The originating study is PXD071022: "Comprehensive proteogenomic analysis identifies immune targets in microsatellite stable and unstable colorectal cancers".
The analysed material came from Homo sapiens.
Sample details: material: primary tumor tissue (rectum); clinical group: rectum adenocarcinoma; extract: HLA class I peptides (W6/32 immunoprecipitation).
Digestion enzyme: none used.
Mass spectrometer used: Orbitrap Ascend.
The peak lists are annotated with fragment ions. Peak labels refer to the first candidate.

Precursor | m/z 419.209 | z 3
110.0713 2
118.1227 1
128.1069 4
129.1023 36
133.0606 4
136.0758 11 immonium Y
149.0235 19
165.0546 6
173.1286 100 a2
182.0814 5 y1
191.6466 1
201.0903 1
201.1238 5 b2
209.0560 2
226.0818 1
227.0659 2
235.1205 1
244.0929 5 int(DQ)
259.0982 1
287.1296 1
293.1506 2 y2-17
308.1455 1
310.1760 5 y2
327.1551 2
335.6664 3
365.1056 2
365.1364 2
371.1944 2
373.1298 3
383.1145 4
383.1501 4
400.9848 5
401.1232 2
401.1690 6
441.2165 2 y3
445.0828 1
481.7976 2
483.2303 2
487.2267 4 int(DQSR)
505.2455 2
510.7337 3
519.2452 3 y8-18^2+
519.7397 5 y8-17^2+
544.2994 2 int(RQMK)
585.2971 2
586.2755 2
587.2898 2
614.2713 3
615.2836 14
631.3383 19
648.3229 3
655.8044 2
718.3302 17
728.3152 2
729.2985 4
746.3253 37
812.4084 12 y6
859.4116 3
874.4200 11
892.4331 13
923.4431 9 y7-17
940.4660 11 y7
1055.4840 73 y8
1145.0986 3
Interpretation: SIDQSRQMKY - 99%
Formula: C52H86N16O18S; Matched intensity: 49%; Backbone bonds with an ion: 6 of 9; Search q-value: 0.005; Species: Homo sapiens; Observed mass: 1254.605 Da; Residues whose order the peaks leave open: S1-I2, S5-Q7